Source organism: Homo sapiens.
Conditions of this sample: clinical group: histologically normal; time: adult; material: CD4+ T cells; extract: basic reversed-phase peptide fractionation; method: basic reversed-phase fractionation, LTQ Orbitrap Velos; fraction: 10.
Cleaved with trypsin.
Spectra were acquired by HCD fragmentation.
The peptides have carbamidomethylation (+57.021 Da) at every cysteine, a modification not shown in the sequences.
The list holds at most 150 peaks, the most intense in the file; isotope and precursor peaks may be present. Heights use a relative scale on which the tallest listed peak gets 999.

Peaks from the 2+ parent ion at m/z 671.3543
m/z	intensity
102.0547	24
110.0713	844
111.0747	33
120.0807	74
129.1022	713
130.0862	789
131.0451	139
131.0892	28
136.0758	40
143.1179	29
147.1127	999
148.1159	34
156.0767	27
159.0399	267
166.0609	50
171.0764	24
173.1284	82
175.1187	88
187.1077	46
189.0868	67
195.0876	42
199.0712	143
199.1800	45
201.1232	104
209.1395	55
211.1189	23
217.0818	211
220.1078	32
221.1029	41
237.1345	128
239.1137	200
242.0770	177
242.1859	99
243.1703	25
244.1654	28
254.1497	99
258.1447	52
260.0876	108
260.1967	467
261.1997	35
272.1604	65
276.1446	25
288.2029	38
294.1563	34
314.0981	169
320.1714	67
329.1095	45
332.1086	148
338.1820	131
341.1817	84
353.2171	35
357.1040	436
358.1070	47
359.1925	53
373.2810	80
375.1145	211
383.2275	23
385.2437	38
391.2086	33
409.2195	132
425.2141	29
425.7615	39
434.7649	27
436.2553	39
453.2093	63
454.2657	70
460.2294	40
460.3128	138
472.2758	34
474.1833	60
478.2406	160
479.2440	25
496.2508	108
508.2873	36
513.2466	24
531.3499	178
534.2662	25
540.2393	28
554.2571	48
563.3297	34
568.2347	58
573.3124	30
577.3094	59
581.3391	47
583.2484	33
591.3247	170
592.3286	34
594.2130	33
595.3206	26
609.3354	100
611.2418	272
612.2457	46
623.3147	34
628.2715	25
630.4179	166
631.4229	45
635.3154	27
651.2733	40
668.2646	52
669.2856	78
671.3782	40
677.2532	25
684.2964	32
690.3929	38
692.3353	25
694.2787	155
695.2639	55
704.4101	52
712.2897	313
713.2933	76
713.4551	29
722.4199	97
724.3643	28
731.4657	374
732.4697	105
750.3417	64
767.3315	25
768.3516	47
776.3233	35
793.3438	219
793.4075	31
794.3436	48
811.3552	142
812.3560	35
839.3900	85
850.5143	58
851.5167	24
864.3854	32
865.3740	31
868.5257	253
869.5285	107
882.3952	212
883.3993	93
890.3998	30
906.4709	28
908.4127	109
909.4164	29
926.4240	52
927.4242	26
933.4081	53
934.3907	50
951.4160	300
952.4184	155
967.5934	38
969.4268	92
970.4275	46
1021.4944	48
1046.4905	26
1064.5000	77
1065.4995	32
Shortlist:
1. (+43.01)-DTDVHTVASLLK (0.99)
PTMs: carbamylation on the N-terminus; Chemical formula: C57H96N16O21; Precursor error: +0.3 ppm; Backbone bonds with an ion: 11 of 11; From protein: Rho GTPase-activating protein 25 (ARHGAP25, P42331); Taxon: Homo sapiens; Precursor neutral mass: 1340.694 Da; Order not shown by the fragments: none
Fragment annotation: {"147.11": "y1", "260.20": "y2", "373.28": "y3", "460.31": "y4", "531.35": "y5", "630.42": "y6", "731.47": "y7", "868.53": "y8", "434.76": "y8++", "967.59": "y9", "159.04": "b1", "260.09": "b2", "375.11": "b3", "474.18": "b4", "611.24": "b5", "712.29": "b6", "811.36": "b7", "882.40": "b8", "969.43": "b9", "129.10": "y1-H2O", "130.09": "y1-NH3", "242.19": "y2-H2O", "243.17": "y2-NH3", "713.46": "y7-H2O", "850.51": "y8-H2O", "425.76": "y8-H2O++", "242.08": "b2-H2O", "357.10": "b3-H2O", "694.28": "b6-H2O", "793.34": "b7-H2O", "864.39": "b8-H2O", "951.42": "b9-H2O", "1064.50": "b10-H2O", "131.05": "a1", "583.25": "a5", "684.30": "a6", "173.13": "int(TV-CO)", "189.09": "int(TD-CO)", "199.07": "int(TD-H2O)", "201.12": "int(TV)", "209.14": "int(VH-CO)", "211.12": "int(HT-CO)", "217.08": "int(TD)", "221.10": "int(HT-H2O)", "237.13": "int(VH)", "239.11": "int(HT)", "254.15": "int(TVA-H2O)", "258.14": "int(VAS)", "272.16": "int(TVA)", "320.17": "int(VHT-H2O)", "338.18": "int(VHT)", "359.19": "int(TVAS)", "385.24": "int(ASLL)", "409.22": "int(HTVA)", "453.21": "int(TDVH)", "110.07": "imm H", "111.07": "imm H M+1", "131.09": "y1-NH3 M+1", "148.12": "y1 M+1", "261.20": "y2 M+1", "358.11": "b3-H2O M+1", "612.25": "b5 M+1", "631.42": "y6 M+1", "713.29": "b6 M+1", "732.47": "y7 M+1", "794.34": "b7-H2O M+1", "812.36": "b7 M+1", "851.52": "y8-H2O M+1", "869.53": "y8 M+1", "883.40": "b8 M+1", "952.42": "b9-H2O M+1", "970.43": "b9 M+1", "1065.50": "b10-H2O M+1"}